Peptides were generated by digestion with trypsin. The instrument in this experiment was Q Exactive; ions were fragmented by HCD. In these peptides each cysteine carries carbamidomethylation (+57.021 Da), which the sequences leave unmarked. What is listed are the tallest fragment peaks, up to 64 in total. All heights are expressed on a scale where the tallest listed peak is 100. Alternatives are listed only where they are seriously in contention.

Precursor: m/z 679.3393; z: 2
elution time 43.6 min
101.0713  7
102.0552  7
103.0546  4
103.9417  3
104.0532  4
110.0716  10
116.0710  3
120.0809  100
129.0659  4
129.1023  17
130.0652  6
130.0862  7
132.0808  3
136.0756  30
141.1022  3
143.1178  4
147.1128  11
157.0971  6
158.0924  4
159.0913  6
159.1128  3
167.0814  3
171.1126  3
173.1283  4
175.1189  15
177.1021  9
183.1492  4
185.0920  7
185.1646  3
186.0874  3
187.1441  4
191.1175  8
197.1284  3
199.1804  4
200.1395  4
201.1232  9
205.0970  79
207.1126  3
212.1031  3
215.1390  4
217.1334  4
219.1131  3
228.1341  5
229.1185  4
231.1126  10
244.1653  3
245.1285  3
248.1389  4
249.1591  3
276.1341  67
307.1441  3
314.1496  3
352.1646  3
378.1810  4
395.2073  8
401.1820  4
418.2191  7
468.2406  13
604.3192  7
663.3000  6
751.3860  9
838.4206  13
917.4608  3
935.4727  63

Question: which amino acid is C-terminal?
Arginine (R)

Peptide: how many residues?
Peptide length = 12 residues.

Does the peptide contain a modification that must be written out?
Negative.

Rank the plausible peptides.
* FGAFPSFSVGWR (0.99)

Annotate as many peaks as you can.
[(175.1189, "y1"), (418.2191, "y3"), (604.3192, "y5"), (751.3860, "y6"), (838.4206, "y7"), (935.4727, "y8"), (468.2406, "y8^2+"), (205.0970, "b2"), (276.1341, "b3"), (158.0924, "y1-17"), (917.4608, "y8-18"), (177.1021, "a2"), (248.1389, "a3"), (101.0713, "internal GA-28"), (129.0659, "internal GA"), (129.1023, "internal VG-28"), (157.0971, "internal VG"), (167.0814, "internal PS-18"), (185.0920, "internal PS"), (191.1175, "internal AF-28"), (217.1334, "internal FP-28"), (219.1131, "internal AF"), (245.1285, "internal FP"), (120.0809, "imm. F"), (159.0913, "imm. W")]

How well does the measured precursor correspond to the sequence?
Error +1.9 ppm vs. calculated m/z 679.3380.

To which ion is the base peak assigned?
Ion: imm. F. m/z: 120.0809. Corresponds to the immonium ion of phenylalanine.